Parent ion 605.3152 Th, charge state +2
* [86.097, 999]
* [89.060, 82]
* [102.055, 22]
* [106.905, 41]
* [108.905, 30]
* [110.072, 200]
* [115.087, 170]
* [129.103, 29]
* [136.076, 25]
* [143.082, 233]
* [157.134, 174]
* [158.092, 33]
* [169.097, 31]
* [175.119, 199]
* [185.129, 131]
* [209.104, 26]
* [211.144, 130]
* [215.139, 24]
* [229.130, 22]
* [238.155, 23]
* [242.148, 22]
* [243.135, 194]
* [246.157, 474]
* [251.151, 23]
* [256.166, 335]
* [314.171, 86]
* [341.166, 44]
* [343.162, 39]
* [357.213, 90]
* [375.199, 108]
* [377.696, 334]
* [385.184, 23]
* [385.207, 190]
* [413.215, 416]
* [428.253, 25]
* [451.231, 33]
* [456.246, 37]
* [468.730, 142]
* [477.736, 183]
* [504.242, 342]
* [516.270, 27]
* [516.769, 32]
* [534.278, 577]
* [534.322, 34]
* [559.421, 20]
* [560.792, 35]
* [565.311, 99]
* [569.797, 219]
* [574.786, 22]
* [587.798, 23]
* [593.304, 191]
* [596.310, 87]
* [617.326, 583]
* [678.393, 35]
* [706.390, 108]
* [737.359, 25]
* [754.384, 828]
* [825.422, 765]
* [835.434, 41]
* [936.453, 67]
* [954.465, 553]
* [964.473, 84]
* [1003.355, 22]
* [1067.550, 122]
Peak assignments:
  175.12 y1 +R
  246.16 y2 +A
  375.20 y3 +E
  504.24 y4 +E
  617.33 y5 +L
  754.38 y6 +H
  377.70 y6(2+)
  825.42 y7 +A
  413.22 y7(2+)
  954.47 y8 +E
  477.74 y8(2+)
  1067.55 y9 +L
  534.28 y9(2+)
  569.80 y10(2+) +A
  143.08 b2 +AA
  256.17 b3 +L
  385.21 b4 +E
  456.25 b5 +A
  593.30 b6 +H
  706.39 b7 +L
  835.43 b8 +E
  964.47 b9 +E
  158.09 y1-NH3
  229.13 y2-NH3
  737.36 y6-NH3
  936.45 y8-H2O
  468.73 y8-H2O(2+)
  560.79 y10-H2O(2+)
  238.16 b3-H2O
  115.09 a2
  357.21 a4
  428.25 a5
  565.31 a6
  678.39 a7
  596.31 p-H2O(2+)
  157.13 int(AL-CO)
  185.13 int(AL)
  209.10 int(AH)
  215.14 int(LE-CO)
  243.14 int(LE)
  251.15 int(HL)
  314.17 int(ALE)
  451.23 int(LEAH)
  86.10 imm(L/I)
  102.06 imm(E)
  110.07 imm(H)
Best match: AALEAHLEEAR, 99%
Modifications: none
Elemental formula: C51H84N16O18
Precursor error: +0.7 ppm
Explained intensity: 93%
Bond coverage: 10 of 10
Protein: H-NS histone family protein (PHG180, Q7WXF4)
Residues the ladder does not order: none

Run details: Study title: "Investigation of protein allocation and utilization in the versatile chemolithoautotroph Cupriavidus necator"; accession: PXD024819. Biological source: Cupriavidus necator H16. Digestion: trypsin. Note that the data were acquired on Q Exactive HF with HCD fragmentation.